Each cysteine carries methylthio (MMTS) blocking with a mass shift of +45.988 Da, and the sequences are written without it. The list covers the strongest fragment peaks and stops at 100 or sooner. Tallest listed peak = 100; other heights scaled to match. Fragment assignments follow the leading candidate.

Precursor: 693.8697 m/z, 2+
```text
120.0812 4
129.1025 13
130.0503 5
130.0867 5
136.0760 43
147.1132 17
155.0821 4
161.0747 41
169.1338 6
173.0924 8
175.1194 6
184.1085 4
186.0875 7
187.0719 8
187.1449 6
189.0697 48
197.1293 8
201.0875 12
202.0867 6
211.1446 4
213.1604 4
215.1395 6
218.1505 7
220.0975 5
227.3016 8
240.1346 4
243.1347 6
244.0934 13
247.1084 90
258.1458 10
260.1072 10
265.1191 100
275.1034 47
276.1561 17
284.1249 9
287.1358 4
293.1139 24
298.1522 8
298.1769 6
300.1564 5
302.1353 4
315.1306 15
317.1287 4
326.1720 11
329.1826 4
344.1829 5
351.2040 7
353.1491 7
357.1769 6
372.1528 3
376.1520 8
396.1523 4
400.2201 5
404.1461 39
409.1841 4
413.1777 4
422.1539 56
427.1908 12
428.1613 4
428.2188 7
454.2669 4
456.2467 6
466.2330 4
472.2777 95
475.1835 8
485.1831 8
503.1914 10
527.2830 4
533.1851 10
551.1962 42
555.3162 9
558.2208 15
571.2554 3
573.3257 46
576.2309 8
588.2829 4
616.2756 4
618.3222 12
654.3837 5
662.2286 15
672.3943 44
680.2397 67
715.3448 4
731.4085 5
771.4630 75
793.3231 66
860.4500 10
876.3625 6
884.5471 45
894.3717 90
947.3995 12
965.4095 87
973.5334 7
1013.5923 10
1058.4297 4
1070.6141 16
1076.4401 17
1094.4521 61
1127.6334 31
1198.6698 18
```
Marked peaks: y1-H2O = 129.1025 | y1-NH3 = 130.0867 | y1 = 147.1132 | a2 = 161.0747 | internal AGG = 186.0875 | b2 = 189.0697 | internal GGE = 244.0934 | y2-H2O = 258.1458 | b3 = 260.1072 | y2 = 276.1561 | internal VTP = 298.1769 | internal GEI = 300.1564 | internal AGGE = 315.1306 | b4 = 317.1287 | internal PVE = 326.1720 | internal GGEI = 357.1769 | y4-H2O = 454.2669 | y4 = 472.2777 | b6-H2O = 485.1831 | b6 = 503.1914 | y5-H2O = 555.3162 | y5 = 573.3257 | a7 = 588.2829 | b7 = 616.2756 | y6-H2O = 654.3837 | y6 = 672.3943 | b8 = 715.3448 | y7 = 771.4630 | y8 = 884.5471 | y9 = 1013.5923 | y10 = 1070.6141 | y11 = 1127.6334 | y12 = 1198.6698
What it could be:
1. GMAGGEIVVTPVEK [near certain, 99%]
Mods: none
Calculated mass: 1385.7225 Da
Mass error: +1.7 ppm
Intensity explained: 36%
Cleavages seen: 11 of 13
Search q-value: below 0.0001

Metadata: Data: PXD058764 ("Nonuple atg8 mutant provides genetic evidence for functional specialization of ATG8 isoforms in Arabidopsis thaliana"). Sample species: Arabidopsis thaliana. Sample conditions: strain: Col-0; material: seedlings, 7-day-old; extract: streptavidin pull-down of biotinylated proteins, on-bead trypsin digest. Proteins were digested with trypsin. Fragmentation by HCD; spectra measured on Orbitrap Exploris 480.